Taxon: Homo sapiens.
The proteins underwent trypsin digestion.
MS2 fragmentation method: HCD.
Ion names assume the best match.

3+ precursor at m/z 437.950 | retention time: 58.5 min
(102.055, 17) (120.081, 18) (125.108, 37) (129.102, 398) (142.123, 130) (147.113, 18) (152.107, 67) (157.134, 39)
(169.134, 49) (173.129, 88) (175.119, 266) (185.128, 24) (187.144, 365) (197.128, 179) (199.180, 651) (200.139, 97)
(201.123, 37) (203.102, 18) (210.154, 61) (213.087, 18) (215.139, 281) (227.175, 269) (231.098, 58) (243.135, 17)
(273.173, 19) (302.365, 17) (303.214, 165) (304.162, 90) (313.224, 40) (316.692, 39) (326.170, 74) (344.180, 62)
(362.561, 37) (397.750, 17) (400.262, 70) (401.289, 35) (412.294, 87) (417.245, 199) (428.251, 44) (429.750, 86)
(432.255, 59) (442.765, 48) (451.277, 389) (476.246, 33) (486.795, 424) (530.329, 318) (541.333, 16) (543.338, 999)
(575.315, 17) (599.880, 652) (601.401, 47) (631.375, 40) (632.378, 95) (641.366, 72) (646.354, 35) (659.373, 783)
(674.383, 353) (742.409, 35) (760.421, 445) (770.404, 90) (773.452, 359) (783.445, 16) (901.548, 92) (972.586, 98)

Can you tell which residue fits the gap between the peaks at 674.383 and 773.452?
Between the peaks lies a gap of 99.069, matching valine (V), for which the residue mass is 99.068.

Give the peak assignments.
y1 (175.119) | y2 (303.214) | y3 (432.255) | y4(2+) (273.173) | y5 (674.383) | y6 (773.452) | y7 (901.548) | y7(2+) (451.277) | y8 (972.586) | y8(2+) (486.795) | y9(2+) (543.338) | y9(3+) (362.561) | y10(2+) (599.880) | b2 (227.175) | y7-NH3(2+) (442.765) | a2 (199.180) | int. LA-CO (157.134) | int. LA (185.128) | int. AK (200.139) | int. EL-CO (215.139) | int. EL (243.135) | int. LAK (313.224) | int. LAKV (412.294) | int. AKVE (428.251) | immonium E (102.055)

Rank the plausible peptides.
ILLAKVELEKR
Estimated confidence: 0.99